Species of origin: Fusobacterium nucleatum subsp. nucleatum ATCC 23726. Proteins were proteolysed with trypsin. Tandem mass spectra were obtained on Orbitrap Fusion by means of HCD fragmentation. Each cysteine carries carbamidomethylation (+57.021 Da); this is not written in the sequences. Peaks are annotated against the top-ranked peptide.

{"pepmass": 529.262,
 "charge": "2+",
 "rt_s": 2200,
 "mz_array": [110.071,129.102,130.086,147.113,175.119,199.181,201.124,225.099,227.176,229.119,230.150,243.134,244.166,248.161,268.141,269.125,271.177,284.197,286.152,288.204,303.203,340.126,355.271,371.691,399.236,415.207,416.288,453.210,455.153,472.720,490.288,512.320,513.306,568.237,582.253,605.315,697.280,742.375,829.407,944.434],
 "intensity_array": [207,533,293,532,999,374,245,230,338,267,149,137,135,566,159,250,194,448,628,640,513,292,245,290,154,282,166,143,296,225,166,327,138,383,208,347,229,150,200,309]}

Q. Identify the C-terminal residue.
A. Lysine, symbol K.

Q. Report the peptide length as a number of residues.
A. Number of residues: 9.

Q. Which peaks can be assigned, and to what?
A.
mz,ion
147.113,y(1) +K
248.161,y(2) +T
490.288,y(4) +LE
605.315,y(5) +D
742.375,y(6) +H
371.691,y(6)(2+)
829.407,y(7) +S
415.207,y(7)(2+)
944.434,y(8) +D
472.720,y(8)(2+)
229.119,b(2) +ID
453.210,b(4) +SH
568.237,b(5) +D
129.102,y(1)-H2O
130.086,y(1)-NH3
230.150,y(2)-H2O
201.124,a(2)
340.126,int. DSH
455.153,int. DSHD
110.071,imm H

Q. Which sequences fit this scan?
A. IDSHDLETK
Certainty: 0.99
Could also be: none

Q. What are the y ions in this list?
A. y1, y2, y4, y5, y6, y7 and y8.

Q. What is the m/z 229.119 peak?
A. The signal at m/z 229.119 is annotated b(2): the first 2 residues (ID), charge 1+.

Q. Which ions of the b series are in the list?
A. b2, b4 and b5.